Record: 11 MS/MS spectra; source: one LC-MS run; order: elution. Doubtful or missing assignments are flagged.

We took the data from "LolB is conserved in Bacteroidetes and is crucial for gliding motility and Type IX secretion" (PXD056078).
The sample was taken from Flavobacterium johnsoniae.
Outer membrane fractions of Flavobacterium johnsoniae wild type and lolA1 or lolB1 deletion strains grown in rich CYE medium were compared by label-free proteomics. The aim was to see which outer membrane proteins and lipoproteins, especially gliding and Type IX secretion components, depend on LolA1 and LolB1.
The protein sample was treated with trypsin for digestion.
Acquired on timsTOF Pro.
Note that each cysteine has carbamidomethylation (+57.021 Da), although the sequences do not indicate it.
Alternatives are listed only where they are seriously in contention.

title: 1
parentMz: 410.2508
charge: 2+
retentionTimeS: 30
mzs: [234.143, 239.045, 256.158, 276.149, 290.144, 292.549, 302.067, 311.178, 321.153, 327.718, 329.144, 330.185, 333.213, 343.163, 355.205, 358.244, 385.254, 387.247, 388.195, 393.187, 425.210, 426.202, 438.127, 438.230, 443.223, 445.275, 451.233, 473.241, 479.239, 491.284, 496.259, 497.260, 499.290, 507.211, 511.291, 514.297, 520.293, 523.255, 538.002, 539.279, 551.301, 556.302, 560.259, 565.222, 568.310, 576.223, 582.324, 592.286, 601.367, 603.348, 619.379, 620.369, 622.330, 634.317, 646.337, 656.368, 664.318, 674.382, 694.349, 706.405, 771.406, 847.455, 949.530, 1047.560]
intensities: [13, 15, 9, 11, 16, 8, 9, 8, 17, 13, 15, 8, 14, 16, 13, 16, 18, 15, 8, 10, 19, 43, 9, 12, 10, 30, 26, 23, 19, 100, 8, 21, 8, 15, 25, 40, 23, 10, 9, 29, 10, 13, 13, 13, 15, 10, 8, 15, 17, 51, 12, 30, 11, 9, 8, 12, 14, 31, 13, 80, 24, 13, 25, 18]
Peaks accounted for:
y2 +SK: 234.143
y3 +V: 333.213
y5 +AS: 491.284
y6 +K: 619.379
y7 +S: 706.405
y6-H2O: 601.367
b7-NH3: 656.368
Leading candidate: LSKASVSK
Conf.: 98%
Modifications: none
Molecular formula: C35H66N10O12
Cleavages seen: 5 of 7

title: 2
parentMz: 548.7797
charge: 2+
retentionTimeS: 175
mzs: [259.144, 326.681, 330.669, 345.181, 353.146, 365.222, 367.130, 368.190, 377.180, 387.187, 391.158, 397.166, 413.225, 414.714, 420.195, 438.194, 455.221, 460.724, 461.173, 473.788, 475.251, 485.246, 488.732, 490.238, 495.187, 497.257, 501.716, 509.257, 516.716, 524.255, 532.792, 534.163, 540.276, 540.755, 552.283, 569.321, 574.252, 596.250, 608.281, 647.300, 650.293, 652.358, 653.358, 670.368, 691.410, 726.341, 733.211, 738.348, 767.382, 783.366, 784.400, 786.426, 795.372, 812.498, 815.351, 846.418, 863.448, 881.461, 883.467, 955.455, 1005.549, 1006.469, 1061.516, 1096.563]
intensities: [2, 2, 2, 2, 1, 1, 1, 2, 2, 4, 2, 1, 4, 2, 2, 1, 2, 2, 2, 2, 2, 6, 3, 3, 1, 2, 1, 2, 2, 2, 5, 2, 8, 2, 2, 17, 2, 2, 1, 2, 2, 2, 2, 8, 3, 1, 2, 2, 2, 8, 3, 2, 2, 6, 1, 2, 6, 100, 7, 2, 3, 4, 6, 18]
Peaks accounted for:
y3 +THR: 413.225
y5 +GV: 569.321
y6 +T: 670.368
y7 +N: 784.400
y8 +P: 881.461
y5-NH3: 552.283
y6-H2O: 652.358
y6-H2O++: 326.681
y8-H2O: 863.448
b8-H2O: 767.382
Leading candidate: TNPNTGVTHR
Conf.: 99%
Modifications: none
Molecular formula: C44H73N17O16
Cleavages seen: 5 of 9

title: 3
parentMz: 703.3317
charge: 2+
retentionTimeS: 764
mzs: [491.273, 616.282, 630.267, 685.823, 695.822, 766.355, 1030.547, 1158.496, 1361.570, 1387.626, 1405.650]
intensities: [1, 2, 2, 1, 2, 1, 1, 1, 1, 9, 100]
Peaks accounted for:
b9: 1158.496
b10++ +T: 630.267
parent: 1405.650
Leading candidate: WREDAAYEHTK
Conf.: 60%

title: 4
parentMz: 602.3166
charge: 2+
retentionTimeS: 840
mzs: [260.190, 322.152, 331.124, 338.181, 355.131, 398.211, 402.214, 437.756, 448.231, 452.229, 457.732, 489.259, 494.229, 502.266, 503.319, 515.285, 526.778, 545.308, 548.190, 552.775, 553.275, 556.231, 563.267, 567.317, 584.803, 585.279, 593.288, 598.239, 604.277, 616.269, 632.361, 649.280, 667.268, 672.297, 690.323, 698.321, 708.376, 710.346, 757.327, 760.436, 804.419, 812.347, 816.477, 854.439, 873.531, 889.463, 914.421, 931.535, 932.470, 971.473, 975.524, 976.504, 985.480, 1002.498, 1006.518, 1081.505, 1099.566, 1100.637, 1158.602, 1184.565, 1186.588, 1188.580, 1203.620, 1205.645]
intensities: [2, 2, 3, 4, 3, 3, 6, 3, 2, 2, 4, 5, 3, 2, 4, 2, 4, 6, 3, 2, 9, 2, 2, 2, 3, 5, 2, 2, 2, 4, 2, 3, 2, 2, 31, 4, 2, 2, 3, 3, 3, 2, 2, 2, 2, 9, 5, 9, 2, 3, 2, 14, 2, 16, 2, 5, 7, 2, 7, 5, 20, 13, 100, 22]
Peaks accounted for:
y4: 503.319
y5 +E: 632.361
y7 +EQ: 889.463
y8 +S: 976.504
parent: 1203.620
Leading candidate: NLSEQELDKK
Conf.: 90%
Modifications: none
Molecular formula: C50H86N14O20
Cleavages seen: 4 of 9

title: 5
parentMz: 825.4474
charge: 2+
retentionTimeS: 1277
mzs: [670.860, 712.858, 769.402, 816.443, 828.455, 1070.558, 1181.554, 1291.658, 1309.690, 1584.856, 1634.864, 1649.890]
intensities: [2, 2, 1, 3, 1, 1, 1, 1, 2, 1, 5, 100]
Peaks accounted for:
y10: 1309.690
b7: 828.455
b9 +EL: 1070.558
b11++ +NR: 670.860
y10-H2O: 1291.658
parent-H2O++: 816.443
parent: 1649.890
Leading candidate: LLNKTEEELNRYK
Conf.: 90%
Modifications: none
Molecular formula: C72H120N20O24
Cleavages seen: 4 of 12

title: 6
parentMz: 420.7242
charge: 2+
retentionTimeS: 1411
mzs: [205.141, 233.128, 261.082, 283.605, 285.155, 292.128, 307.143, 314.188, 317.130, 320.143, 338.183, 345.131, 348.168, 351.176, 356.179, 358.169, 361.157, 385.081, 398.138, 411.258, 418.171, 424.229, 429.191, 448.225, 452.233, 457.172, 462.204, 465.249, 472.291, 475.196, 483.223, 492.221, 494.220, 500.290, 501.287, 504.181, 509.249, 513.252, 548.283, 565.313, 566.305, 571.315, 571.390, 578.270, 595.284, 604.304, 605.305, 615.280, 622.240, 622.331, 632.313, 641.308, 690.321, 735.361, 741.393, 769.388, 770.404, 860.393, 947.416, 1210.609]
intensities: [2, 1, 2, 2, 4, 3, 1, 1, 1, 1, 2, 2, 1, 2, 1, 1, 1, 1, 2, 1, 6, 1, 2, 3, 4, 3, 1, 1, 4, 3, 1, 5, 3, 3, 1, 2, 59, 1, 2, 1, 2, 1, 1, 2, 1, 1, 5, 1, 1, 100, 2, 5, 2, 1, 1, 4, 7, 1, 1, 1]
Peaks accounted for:
y2 +YR: 338.183
y3 +N: 452.233
y4 +G: 509.249
y5 +I: 622.331
y4-NH3: 492.221
y5-NH3: 605.305
b3-H2O: 314.188
IGN internal: 285.155
Leading candidate: AFIGNYR
Conf.: 99%
Modifications: none
Molecular formula: C39H57N11O10
Cleavages seen: 4 of 6

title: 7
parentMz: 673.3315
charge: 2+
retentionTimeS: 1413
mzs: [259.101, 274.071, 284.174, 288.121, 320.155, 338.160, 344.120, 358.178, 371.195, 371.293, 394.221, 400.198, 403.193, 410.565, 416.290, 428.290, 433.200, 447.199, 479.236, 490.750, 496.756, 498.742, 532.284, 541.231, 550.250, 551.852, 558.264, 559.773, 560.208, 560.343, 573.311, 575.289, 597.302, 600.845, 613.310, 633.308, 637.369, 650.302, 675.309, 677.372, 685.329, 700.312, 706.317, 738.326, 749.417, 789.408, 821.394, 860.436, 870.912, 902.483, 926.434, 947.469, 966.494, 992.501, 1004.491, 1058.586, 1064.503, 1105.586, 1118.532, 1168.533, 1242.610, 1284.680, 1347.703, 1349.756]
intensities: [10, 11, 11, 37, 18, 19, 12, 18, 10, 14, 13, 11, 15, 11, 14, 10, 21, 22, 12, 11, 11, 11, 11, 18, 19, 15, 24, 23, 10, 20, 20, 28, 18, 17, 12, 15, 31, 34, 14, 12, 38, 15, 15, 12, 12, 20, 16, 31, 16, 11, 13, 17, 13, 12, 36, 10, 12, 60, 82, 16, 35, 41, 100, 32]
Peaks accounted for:
y2 +HK: 284.174
y4 +YQ: 575.289
y6 +WV: 860.436
y7 +S: 947.469
y8 +G: 1004.491
y9 +N: 1118.532
y9++: 559.773
y3-H2O: 394.221
y4-NH3: 558.264
Leading candidate: NINGSWVYQHK
Conf.: 99%
Modifications: none
Molecular formula: C61H88N18O17
Cleavages seen: 6 of 10

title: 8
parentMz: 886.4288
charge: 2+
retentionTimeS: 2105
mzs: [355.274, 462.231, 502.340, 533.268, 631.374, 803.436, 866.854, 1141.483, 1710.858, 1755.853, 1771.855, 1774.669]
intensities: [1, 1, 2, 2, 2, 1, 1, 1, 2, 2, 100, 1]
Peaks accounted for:
y3 +WEK: 462.231
y4 +A: 533.268
y10: 1141.483
b3 +KIL: 355.274
b4 +F: 502.340
b5 +E: 631.374
b7 +GD: 803.436
parent: 1771.855
Leading candidate: KILFEGDGYSEAWEK
Conf.: 90%
Modifications: none
Molecular formula: C82H118N18O26
Cleavages seen: 6 of 14

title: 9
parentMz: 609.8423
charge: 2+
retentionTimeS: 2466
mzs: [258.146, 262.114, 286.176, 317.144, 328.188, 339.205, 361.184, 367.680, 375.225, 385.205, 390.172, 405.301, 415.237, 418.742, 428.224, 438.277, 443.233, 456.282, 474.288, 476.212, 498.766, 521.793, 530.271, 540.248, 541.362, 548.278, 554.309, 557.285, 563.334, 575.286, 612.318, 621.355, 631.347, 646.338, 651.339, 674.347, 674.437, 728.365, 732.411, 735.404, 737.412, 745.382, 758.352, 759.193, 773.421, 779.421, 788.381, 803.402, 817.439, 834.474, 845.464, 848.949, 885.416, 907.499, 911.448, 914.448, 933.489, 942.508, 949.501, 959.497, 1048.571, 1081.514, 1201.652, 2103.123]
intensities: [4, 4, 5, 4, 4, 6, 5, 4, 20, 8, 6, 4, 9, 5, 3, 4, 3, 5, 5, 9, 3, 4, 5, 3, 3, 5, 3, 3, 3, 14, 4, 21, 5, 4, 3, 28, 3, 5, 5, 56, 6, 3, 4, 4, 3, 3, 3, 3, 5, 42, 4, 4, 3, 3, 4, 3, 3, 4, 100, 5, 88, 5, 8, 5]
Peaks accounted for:
y3 +VEK: 375.225
y4 +V: 474.288
y5 +F: 621.355
y6 +N: 735.404
y7 +V: 834.474
y8 +D: 949.501
y9 +V: 1048.571
b4: 385.205
b7 +VNF: 745.382
y2-H2O: 258.146
y4-H2O: 456.282
y7-NH3: 817.439
b7-NH3: 728.365
IVD internal: 328.188
DVNF internal: 476.212
Leading candidate: GIVDVNFVVEK
Conf.: 99%
Modifications: none
Molecular formula: C56H91N13O17
Cleavages seen: 7 of 10

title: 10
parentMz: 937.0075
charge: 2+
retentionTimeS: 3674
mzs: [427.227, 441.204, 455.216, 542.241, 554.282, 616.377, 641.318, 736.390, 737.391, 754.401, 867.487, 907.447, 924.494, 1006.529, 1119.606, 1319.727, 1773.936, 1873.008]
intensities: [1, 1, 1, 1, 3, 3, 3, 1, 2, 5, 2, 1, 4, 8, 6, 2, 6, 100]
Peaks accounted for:
y6: 616.377
y10: 1006.529
y11 +I: 1119.606
y13 +SI: 1319.727
y17: 1773.936
b4: 441.204
b5 +I: 554.282
b6 +S: 641.318
b7 +I: 754.401
b8 +I: 867.487
b9 +G: 924.494
b7-H2O: 736.390
parent: 1873.008
PEDI internal: 455.216
PEDIS internal: 542.241
Leading candidate: VPEDISIIGFADGILASR
Conf.: 90%
Modifications: none
Molecular formula: C84H137N21O27
Cleavages seen: 8 of 17

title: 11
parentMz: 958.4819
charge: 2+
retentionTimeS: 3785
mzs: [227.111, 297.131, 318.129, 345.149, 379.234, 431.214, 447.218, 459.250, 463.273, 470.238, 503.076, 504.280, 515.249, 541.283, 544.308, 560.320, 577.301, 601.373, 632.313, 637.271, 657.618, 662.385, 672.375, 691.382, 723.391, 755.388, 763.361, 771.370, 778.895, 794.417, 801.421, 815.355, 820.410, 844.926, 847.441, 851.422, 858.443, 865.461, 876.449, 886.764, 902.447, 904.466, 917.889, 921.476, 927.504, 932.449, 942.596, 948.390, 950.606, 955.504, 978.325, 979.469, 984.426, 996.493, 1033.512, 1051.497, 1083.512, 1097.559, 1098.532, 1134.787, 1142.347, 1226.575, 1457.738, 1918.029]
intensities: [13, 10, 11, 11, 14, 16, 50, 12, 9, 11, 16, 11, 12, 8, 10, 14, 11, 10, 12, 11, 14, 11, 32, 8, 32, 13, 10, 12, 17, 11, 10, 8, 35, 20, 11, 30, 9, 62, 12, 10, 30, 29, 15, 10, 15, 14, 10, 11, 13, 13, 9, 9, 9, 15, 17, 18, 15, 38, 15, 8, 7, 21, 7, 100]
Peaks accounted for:
y5: 560.320
y6 +Y: 723.391
y7 +A: 794.417
y8 +A: 865.461
y9 +M: 996.493
y10 +T: 1097.559
y11 +E: 1226.575
y15++: 851.422
b5: 577.301
b9: 1051.497
y8-H2O: 847.441
y9-NH3: 979.469
b6-H2O: 672.375
b7-H2O: 801.421
b8-H2O: 902.447
b9-H2O: 1033.512
SIET internal: 431.214
Leading candidate: TIFQSIETMAAYISANR
Conf.: 99%
Modifications: none
Molecular formula: C84H134N22O27S
Cleavages seen: 9 of 16